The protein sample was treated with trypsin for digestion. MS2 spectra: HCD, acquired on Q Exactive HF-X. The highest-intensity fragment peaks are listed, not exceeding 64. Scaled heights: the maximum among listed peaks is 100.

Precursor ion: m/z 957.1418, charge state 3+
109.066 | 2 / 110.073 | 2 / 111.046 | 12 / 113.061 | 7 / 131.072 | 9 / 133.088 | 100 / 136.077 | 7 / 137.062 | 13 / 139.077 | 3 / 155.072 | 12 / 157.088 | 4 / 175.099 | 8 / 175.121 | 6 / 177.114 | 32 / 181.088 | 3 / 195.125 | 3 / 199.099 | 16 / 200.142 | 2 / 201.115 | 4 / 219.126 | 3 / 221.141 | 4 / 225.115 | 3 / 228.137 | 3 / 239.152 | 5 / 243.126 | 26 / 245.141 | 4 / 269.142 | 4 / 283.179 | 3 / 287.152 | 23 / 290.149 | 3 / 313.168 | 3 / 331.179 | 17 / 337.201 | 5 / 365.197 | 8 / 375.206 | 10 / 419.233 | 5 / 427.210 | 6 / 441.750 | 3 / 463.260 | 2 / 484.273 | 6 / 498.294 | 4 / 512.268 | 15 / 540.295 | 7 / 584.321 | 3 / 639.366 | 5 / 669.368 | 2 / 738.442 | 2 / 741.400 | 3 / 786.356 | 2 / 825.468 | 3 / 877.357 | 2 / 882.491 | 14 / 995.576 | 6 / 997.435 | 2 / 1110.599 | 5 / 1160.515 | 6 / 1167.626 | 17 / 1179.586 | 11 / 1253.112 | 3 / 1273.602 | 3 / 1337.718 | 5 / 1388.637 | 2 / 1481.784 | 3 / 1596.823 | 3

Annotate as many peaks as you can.
  175.121 y_1
  290.149 y_2
  427.210 y_3
  540.295 y_4
  639.366 y_5
  738.442 y_6
  825.468 y_7
  882.491 y_8
  441.750 y_8++
  995.576 y_9
  498.294 y_9++
  1110.599 y_10
  1167.626 y_11
  584.321 y_11++
  1337.718 y_13
  669.368 y_13++
  1481.784 y_15
  741.400 y_15++
  1596.823 y_16
  1179.586 y_23++
  1253.112 y_24++
  228.137 b_3
  365.197 b_4
  512.268 b_5
  1160.515 b_11
  1273.602 b_12
  1388.637 b_13
  786.356 b_16-H2O++
  200.142 a_3
  337.201 a_4
  484.273 a_5
  110.073 immonium H
  136.077 immonium Y

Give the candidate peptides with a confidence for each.
VAGHFPGDDTYIDGSGIGDIGSVVLHDR (confidence 99%)

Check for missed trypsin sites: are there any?
Missed sites: 0.

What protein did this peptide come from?
Ribonuclease J (rnj, A0AB35G180, Leuconostoc gelidum), residues 436 to 463; number of other genes with the same peptide: 1.